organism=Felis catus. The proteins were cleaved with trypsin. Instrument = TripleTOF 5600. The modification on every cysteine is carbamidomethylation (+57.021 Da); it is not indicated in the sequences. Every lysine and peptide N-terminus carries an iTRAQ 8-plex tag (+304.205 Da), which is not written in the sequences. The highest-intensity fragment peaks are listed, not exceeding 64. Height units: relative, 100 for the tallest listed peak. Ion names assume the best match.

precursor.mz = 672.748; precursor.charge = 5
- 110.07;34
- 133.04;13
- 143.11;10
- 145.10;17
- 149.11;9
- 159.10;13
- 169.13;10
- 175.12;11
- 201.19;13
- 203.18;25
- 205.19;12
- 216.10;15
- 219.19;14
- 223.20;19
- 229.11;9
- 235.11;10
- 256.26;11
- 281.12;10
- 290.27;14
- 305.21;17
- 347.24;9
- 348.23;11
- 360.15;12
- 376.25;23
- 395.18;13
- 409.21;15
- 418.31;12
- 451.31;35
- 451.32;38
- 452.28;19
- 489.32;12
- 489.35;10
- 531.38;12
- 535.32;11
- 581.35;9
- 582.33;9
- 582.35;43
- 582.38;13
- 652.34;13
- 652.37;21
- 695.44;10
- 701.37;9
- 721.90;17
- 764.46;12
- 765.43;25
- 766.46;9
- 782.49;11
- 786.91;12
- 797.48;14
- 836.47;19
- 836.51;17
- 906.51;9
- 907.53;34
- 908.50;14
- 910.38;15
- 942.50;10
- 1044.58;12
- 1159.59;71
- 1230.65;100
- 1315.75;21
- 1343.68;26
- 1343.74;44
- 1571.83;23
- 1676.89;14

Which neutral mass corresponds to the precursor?
Neutral mass = 5 × (m/z − 1.00728) = 3358.704 Da.

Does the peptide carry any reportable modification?
Nope.

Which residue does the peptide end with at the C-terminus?
Lysine, i.e. K.

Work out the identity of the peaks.
110.07 Imm-H | 133.04 Imm-C(cam) | 216.10 NT internal | 305.21 whole tag | 451.32 y1 | 452.28 b1 | 582.35 y2 | 652.37 b3 | 695.44 y3 | 721.90 b11^2 | 764.46 y4-H2O | 765.43 b4 | 782.49 y4 | 836.47 b5 | 907.53 b6 | 942.50 y5 | 1044.58 b7 | 1159.59 b8 | 1230.65 b9 | 1343.74 b10 | 1571.83 b12

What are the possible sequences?
FEALAAHDALVELSGAMNTTACSLMK
ID confidence: firm
Other possibilities: none found

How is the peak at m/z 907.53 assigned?
The signal at m/z 907.53 is annotated b6: the first 6 residues (FEALAA), charge 1+.

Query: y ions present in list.
y1, y2, y3, y4 and y5.